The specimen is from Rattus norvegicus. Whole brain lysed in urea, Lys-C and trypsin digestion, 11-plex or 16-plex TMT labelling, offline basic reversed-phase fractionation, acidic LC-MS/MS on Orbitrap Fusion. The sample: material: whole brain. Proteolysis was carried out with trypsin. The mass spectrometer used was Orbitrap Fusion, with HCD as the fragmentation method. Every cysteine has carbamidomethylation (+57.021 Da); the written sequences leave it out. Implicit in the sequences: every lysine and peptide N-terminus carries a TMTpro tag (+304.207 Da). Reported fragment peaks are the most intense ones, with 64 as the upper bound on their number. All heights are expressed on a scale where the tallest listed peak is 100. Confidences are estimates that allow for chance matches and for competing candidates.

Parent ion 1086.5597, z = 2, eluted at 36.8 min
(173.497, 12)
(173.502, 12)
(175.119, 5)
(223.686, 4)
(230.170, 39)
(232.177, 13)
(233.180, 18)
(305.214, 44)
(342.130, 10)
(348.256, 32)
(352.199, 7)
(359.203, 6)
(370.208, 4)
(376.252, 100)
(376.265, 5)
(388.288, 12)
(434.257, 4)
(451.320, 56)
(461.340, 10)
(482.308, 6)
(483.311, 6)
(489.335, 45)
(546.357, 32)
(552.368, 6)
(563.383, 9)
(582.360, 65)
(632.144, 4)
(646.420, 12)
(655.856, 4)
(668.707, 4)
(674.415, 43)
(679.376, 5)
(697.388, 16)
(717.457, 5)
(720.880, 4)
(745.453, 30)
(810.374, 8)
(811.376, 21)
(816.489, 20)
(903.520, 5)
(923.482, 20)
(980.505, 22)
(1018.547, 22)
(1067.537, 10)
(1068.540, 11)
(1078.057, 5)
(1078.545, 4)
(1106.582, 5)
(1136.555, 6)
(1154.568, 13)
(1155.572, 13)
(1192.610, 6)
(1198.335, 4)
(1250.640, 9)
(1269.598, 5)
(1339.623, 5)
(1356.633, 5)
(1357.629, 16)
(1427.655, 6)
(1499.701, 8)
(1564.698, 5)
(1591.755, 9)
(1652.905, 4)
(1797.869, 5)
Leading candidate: ALGQAASDSSGPEDMK
Reliability: secure
Elemental formula: C78[13C]14H152N20[15N]4O33S; Share of listed intensity explained: 70%; Backbone bonds with an ion: 14 of 15; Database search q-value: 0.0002; Protein: Nodal modulator 1 (Nomo1, D3ZSA9); Residues: 1204-1219; Taxon: Rattus norvegicus; Precursor neutral mass: 2171.105 Da
Explained peaks: cleaved tag at 305.214 | internal-PED at 342.130 | a(1) at 348.256 | internal-LGQA at 370.208 | b(1) at 376.252 | y(1) at 451.320 | a(2) at 461.340 | b(2) at 489.335 | b(3) at 546.357 | y(2) at 582.360 | a(4) at 646.420 | b(4) at 674.415 | y(3)-H2O at 679.376 | y(3) at 697.388 | a(5) at 717.457 | b(5) at 745.453 | b(6) at 816.489 | b(7) at 903.520 | y(5) at 923.482 | y(6) at 980.505 | b(8) at 1018.547 | y(7) at 1067.537 | y(7) M+1 at 1068.540 | y(8)-H2O at 1136.555 | y(8) at 1154.568 | y(8) M+1 at 1155.572 | b(10) at 1192.610 | y(9) at 1269.598 | y(10) at 1356.633 | y(11) at 1427.655